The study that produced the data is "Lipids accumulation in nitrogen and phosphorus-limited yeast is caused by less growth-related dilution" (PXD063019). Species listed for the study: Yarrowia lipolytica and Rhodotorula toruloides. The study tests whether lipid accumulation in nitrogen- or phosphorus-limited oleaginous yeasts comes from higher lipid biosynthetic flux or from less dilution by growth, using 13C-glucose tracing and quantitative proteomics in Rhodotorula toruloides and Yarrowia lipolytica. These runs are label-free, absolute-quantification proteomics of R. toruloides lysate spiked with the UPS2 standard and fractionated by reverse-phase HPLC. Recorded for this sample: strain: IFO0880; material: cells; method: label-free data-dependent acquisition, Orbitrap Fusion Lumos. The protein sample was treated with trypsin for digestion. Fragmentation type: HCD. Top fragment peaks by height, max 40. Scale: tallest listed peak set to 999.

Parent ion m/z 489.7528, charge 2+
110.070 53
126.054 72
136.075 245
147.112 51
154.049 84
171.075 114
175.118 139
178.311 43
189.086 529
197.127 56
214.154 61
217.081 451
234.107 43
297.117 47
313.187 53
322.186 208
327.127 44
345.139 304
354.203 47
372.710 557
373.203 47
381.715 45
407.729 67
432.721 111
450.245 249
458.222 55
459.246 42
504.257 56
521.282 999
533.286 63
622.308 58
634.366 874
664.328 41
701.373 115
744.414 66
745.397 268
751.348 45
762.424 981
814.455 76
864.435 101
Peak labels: y1 175.118, a2 189.086, b2 217.081, ALQ internal 313.187, y2 322.186, b4-H2O 327.127, b4 345.139, y7-NH3++ 373.203, y7++ 381.715, b5 458.222, y4-NH3 504.257, y4 521.282, y5 634.366, y7-NH3 745.397, y7 762.424
Putative IDs:
- SEGALQAFR, 0.98
Modifications: none; Elemental formula: C42H67N13O14; Theoretical neutral mass: 977.4930 Da; Error: -2.0 ppm; Share of listed intensity explained: 67%; Cleavages seen: 5 of 8; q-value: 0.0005; Organism: Yarrowia lipolytica; Order not shown by the fragments: S1-E2, G3-A4, Q6-A7